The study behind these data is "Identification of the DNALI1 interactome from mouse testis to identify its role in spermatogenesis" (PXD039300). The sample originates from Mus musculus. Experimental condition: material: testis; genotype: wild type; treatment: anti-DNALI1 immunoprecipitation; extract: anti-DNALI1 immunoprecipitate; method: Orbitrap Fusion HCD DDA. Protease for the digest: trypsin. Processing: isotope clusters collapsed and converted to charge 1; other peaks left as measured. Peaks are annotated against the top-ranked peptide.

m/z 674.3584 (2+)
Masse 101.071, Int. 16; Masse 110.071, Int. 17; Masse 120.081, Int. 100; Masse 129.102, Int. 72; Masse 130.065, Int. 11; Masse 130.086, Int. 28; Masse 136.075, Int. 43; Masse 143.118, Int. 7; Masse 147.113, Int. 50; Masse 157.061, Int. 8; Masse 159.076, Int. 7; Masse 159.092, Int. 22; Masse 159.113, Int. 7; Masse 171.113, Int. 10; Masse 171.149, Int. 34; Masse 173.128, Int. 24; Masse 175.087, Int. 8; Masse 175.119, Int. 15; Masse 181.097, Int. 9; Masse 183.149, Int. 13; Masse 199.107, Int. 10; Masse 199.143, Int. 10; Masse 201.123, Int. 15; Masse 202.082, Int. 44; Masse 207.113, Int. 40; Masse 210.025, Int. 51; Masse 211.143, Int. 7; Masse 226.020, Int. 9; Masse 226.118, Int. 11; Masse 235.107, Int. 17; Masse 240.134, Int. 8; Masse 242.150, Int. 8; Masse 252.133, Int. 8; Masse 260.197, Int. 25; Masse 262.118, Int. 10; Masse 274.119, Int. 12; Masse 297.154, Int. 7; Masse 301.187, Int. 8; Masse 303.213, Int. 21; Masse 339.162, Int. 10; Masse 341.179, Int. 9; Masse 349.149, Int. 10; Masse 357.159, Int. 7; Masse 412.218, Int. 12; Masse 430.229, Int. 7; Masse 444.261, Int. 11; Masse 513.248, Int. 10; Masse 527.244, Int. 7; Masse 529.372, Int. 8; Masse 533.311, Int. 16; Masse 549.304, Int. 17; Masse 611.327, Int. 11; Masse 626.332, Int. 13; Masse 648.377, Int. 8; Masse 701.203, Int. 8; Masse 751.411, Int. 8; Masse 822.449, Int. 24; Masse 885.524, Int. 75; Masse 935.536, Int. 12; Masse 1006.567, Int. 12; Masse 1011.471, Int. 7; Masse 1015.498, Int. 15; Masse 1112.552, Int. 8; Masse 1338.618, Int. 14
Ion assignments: imm(F) = 120.08, y1-H2O = 129.10, y1-NH3 = 130.09, y1 = 147.11, b2 = 202.08, y2 = 260.20, b3 = 349.15, internal PC(cam)V = 357.16, internal PC(cam)VGV = 513.25, y5 = 529.37, internal PC(cam)VGVL = 626.33, y8 = 885.52
Peptide candidates:
* SNFNPC(cam)VGVLIK	99%
Modified residues: carbamidomethylation on C6 | Precursor mass error: +0.4 ppm | Matched intensity: 38% | Bond coverage: 6 of 11 | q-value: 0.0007 | Protein: Probable inactive serine protease 37 (Prss37, Q9DAA4) | Position in protein: 35-46 | Protein's organism: Mus musculus | Residues whose order the peaks leave open: S1-N2, P5-V7, G8-L10